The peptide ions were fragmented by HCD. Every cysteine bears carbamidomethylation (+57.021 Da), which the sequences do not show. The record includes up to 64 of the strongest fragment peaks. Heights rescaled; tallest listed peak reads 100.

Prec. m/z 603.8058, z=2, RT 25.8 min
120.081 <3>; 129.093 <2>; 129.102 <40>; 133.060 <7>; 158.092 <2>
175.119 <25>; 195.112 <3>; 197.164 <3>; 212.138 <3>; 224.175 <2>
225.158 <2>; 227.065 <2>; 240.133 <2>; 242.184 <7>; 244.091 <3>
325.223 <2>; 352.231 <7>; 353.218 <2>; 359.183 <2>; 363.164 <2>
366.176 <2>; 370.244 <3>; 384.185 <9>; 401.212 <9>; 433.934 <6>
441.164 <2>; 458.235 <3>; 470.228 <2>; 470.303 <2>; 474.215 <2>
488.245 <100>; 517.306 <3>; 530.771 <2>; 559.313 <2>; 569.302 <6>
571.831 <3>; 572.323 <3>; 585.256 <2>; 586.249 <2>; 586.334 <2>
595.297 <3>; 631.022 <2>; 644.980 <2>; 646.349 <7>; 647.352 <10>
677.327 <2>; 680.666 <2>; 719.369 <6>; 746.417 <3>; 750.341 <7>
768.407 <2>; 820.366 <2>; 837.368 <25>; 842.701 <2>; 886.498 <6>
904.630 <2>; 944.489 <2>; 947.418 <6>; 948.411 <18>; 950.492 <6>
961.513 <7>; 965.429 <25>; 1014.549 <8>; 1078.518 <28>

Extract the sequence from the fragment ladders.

The precursor's neutral mass is 1205.597 Da, given m/z 603.8058 and charge 2+.

y ions read from the C-terminal end; the starting point is water plus a proton (19.018):
y1 175.119: +156.101 = R
y3 401.212: +226.093 = maybe E + P; order not shown
y4 488.245: +87.033 = S
y6 750.341: +262.096 = maybe D + F, or M + M; order not shown
y7 837.368: +87.027 = S
y8 965.429: +128.061 = Q
y9 1078.518: +113.089 = L/I
Whole peptide (MH+) minus the last y ion: 128.09 = K

b-ion series, N-terminus onward, starting at 1.007 (a proton):
b2 242.184: +241.177 = maybe K + L/I; order not shown
b3 370.244: +128.060 = Q
b ion 719.369: +349.125 = maybe W + Y; order not shown

What the steps support is KLQS[262.096]S[226.093]R; they leave the rest open. I and L are not distinguished.

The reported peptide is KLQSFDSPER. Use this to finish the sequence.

- FD: calculated 262.095, observed 262.096
- PE: calculated 226.095, observed 226.093
Peptide mass: 1205.604 Da (calculated).

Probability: 0.99
Explained peaks: immonium F (120.081) | y1-NH3 (158.092) | y1 (175.119) | b2-H2O (224.175) | b2-NH3 (225.158) | b2 (242.184) | b3-H2O (352.231) | b3-NH3 (353.218) | int QSF (363.164) | b3 (370.244) | y3-NH3 (384.185) | y3 (401.212) | y4-H2O (470.228) | y8-H2O^2+ (474.215) | y4 (488.245) | y5-H2O (585.256) | y5-NH3 (586.249) | b5-H2O (586.334) | precursor-NH3^2+ (595.297) | b6 (719.369) | y6 (750.341) | y7 (837.368) | y8-H2O (947.418) | y8-NH3 (948.411) | y8 (965.429) | y9 (1078.518)